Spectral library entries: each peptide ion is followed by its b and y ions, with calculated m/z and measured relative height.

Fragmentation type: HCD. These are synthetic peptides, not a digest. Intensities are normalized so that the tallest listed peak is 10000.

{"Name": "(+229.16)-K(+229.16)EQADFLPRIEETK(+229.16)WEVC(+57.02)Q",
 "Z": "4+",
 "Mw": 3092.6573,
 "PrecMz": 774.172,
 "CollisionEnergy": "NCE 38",
 "mass": [147.076,294.218,307.107,358.739,406.175,422.768,458.287,515.305,515.800,587.428,589.335,596.014,639.028,645.877,716.471,791.796,853.823,896.837,902.467,929.860,958.038,1030.593,1032.543,1125.575,1179.603,1308.646],
 "i": [4199,900,5200,3000,500,3101,1200,2300,10000,400,4199,1400,1600,5498,500,800,1000,3101,1200,700,900,2100,2600,600,700,600],
 "label": ["y1","b1^2+","y2","b2^2+","y3","b3^2+","b4^2+","b9^3+","b5^2+","b1","b6^2+","b11^3+","b12^3+","b7^2+","b2","b14^3+","b15^3+","b16^3+","y12^2+","b17^3+","b12^2+","b5","y14^2+","y16^2+","y7","y8"]}

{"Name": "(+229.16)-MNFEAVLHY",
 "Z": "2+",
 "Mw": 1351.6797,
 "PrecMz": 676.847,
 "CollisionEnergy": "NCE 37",
 "mass": [319.140,361.211,432.224,475.254,586.310,622.322,751.365,822.402,921.470,1034.554],
 "i": [4800,600,500,1100,200,1300,4800,10000,7500,2700],
 "label": ["y2","b1","y3","b2","b8^2+","b3","b4","b5","b6","b7"]}

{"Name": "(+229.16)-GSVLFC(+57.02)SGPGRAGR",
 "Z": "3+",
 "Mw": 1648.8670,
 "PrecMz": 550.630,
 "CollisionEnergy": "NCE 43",
 "mass": [175.119,230.143,232.140,303.178,307.180,335.691,374.224,379.207,459.222,473.292,532.756,586.376,589.298,613.353,638.833,674.356,682.349,733.445,738.385,757.406,893.475,917.437,1064.505],
 "i": [2200,100,800,1600,800,800,3701,700,500,10000,500,8599,400,400,300,100,200,1600,300,500,300,200,100],
 "label": ["y1","y4^2+","y2","y3","y6^2+","y7^2+","b2","y8^2+","y9^2+","b3","y10^2+","b4","y11^2+","y6","y12^2+","b11^2+","y13^2+","b5","b13^2+","y8","b6","y9","y10"]}

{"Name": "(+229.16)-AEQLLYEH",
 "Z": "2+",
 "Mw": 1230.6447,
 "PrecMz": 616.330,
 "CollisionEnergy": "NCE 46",
 "mass": [156.077,285.119,301.207,430.250,448.183,558.308,671.393,784.477],
 "i": [5601,200,1500,4099,100,10000,4099,800],
 "label": ["y1","y2","b1","b2","y3","b3","b4","b5"]}

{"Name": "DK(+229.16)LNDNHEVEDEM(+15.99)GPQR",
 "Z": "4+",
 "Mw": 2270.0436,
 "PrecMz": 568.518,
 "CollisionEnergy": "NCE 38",
 "mass": [175.119,200.619,293.692,303.178,356.187,399.202,400.230,408.227,432.224,448.195,457.252,473.292,475.239,489.203,513.581,533.778,586.376,598.299,604.287,647.833,712.354,733.330,769.868,815.446,834.389,848.357,929.489],
 "i": [10000,1300,400,2100,1500,1899,3301,400,400,300,9399,1700,500,400,700,7202,500,5400,1300,1700,1000,500,1400,1700,800,500,1400],
 "label": ["y1","y3^2+","b3^2+","y2","b7^3+","b8^3+","y3","b5^2+","b9^3+","y11^3+","y4","b2","b10^3+","y8^2+","b11^3+","b7^2+","b3","b8^2+","y5","b9^2+","b10^2+","y6","b11^2+","b5","b12^2+","y7","b6"]}

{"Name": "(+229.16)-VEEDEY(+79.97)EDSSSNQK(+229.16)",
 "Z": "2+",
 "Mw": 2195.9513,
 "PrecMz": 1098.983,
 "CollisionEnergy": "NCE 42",
 "mass": [329.239,376.276,458.281,504.334,587.324,618.377,702.351,705.409,792.441,831.393,879.473,994.500,1074.423,1123.543,1203.466,1318.493],
 "i": [8599,7402,7500,2700,3301,2500,10000,2200,1700,3999,3899,1600,1100,1000,500,1400],
 "label": ["b1","y1","b2","y2","b3","y3","b4","y4","y5","b5","y6","y7","b6","y8","b7","b8"]}

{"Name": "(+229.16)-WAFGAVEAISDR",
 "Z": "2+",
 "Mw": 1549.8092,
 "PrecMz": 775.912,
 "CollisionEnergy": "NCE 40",
 "mass": [175.119,290.146,377.178,416.250,487.287,490.262,561.299,634.355,690.342,691.377,762.414,789.410,860.447,861.482,917.469,990.525,1061.562,1064.537,1135.574,1376.705],
 "i": [10000,600,1000,5098,3401,500,3201,1100,500,1899,3799,400,400,1500,1100,1500,800,1300,1801,300],
 "label": ["y1","y2","y3","b1","b2","y4","y5","b3","y6","b4","b5","y7","y8","b6","y9","b7","b8","y10","y11","b11"]}

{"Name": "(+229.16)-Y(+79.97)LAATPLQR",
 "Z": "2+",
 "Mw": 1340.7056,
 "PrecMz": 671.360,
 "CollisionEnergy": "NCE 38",
 "mass": [175.119,303.178,416.262,473.200,513.314,586.284,614.362,657.321,685.399,728.358,756.436,829.406,869.520,1039.543,1167.601],
 "i": [10000,2000,400,4500,6602,2400,2300,3999,1899,4399,2000,3799,2100,1000,1000],
 "label": ["y1","y2","y3","b1","y4","b2","y5","b3","y6","b4","y7","b5","y8","b7","b8"]}

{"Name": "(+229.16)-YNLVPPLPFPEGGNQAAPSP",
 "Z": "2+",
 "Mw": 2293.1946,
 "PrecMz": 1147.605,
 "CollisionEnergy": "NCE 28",
 "mass": [116.071,203.103,300.155,371.193,393.234,507.276,620.361,719.429,1024.469,1026.619,1268.591,1270.740,1478.727,1575.780,1995.054],
 "i": [300,300,1899,500,200,200,1600,10000,400,1100,500,600,100,2500,200],
 "label": ["y1","y2","y3","y4","b1","b2","b3","b4","y11","b7","y13","b9","y15","y16","b17"]}

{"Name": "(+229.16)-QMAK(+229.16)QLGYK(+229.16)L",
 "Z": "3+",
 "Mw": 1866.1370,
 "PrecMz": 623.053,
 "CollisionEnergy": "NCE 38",
 "mass": [132.102,358.229,459.286,489.269,489.360,523.315,560.306,579.857,608.368,652.423,654.426,689.945,709.445,755.465,822.529,950.587,1045.623],
 "i": [700,9502,5000,4199,4600,9502,2300,6899,5400,3201,3000,4900,10000,7900,4600,2500,700],
 "label": ["y1","b1","b4^2+","b2","y2","b5^2+","b3","b6^2+","b7^2+","y3","y7^2+","y8^2+","y4","y9^2+","y5","y6","b5"]}

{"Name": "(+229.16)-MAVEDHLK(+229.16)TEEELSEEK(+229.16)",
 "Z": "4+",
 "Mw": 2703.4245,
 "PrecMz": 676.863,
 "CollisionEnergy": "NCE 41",
 "mass": [361.211,376.276,432.248,456.726,461.600,495.283,505.318,513.268,531.316,538.297,581.311,624.326,634.361,660.359,691.897,721.393,775.386,806.942,834.477,840.459,871.463,912.445],
 "i": [1500,6802,2000,4199,2900,700,5801,600,2500,2600,2800,2400,3401,2600,800,7402,10000,800,1400,800,700,1300],
 "label": ["b1","y1","b2","b6^2+","b8^3+","b9^3+","y2","b7^2+","b3","b10^3+","b11^3+","b12^3+","y3","b4","b8^2+","y4","b5","b10^2+","y5","y10^2+","b11^2+","b6"]}

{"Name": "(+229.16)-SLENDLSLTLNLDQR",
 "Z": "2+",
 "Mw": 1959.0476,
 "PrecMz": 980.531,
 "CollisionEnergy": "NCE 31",
 "mass": [175.119,303.178,317.202,418.204,430.286,559.329,645.331,673.372,758.416,788.399,859.463,901.483,988.515,1059.579,1101.599,1172.663,1202.647,1287.690,1315.731,1401.733,1429.774,1530.776,1542.858,1643.860,1657.885,1785.943],
 "i": [900,10000,1000,300,800,1400,400,500,500,4299,900,1400,1000,1000,900,3000,800,500,600,1100,600,800,300,500,4099,300],
 "label": ["y1","y2","b1","y3","b2","b3","y5","b4","y6","b5","y7","b6","b7","y9","b8","y10","b9","y11","b10","y12","b11","y13","b12","y14","b13","b14"]}

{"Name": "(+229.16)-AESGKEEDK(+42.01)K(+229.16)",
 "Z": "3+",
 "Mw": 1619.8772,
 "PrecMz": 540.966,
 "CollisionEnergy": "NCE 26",
 "mass": [273.694,331.208,351.703,376.276,395.729,416.224,460.250,480.745,517.282,538.259,546.381,623.312,661.408,702.398,790.451,831.441,919.493,960.484,1075.510],
 "i": [1100,1700,1000,10000,1100,1500,1000,3101,2600,2400,5498,1400,8301,2500,3101,1400,1200,800,400],
 "label": ["y2^2+","y3^2+","b5^2+","y1","y4^2+","b6^2+","y5^2+","b7^2+","b3","b8^2+","y2","b9^2+","y3","b5","y4","b6","y5","b7","b8"]}

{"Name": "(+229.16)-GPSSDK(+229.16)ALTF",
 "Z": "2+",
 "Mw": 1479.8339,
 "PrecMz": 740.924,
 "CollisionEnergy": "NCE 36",
 "mass": [166.086,267.134,287.192,384.244,471.276,515.800,551.319,558.308,597.832,607.861,658.385,673.335,808.513,923.540,1010.572,1030.593,1097.604,1101.630,1194.657],
 "i": [300,500,4500,300,1100,4099,9199,900,200,8901,4199,10000,5200,600,700,700,400,100,1700],
 "label": ["y1","y2","b1","b2","b3","b6^2+","b7^2+","b4","y9^2+","b8^2+","b9^2+","b5","y5","y6","y7","b6","y8","b7","y9"]}